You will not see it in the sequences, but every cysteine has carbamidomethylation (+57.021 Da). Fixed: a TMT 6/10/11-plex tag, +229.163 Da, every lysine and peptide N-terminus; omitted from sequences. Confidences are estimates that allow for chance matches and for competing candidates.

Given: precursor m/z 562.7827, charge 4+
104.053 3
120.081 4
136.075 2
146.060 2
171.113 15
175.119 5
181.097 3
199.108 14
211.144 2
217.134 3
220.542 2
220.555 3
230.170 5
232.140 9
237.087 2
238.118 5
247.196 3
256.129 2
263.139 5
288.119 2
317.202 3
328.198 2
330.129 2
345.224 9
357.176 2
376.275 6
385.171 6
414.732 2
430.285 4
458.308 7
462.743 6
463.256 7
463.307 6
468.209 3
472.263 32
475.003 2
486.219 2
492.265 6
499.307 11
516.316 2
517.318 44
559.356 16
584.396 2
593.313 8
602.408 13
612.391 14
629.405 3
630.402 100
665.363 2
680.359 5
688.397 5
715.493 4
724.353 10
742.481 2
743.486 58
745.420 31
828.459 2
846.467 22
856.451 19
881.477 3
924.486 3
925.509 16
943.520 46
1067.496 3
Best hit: SFEMIDDVASPFGCSK - 0.90
Modified residues: only the fixed ones
Cleavage: one end was not made by the enzyme
Residues whose order the peaks leave open: F2-E3, I5-D7, V8-S10, P11-F12, G13-C14
Assigned peaks:
104.053  imm(M)
120.081  imm(F)
230.170  cleaved tag
317.202  b1
376.275  y1
462.743  y6^2
463.307  y2
593.313  b3
680.359  y4
724.353  b4
924.486  y6
1067.496  b7

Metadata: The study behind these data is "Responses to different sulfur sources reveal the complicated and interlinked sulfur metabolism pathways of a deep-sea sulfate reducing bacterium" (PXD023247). This sample is of Oceanidesulfovibrio marinus origin. Recorded for this sample: run type: fraction series; strain: CS1; material: cells. Digestion protease: trypsin. Measured on Q Exactive Plus (HCD).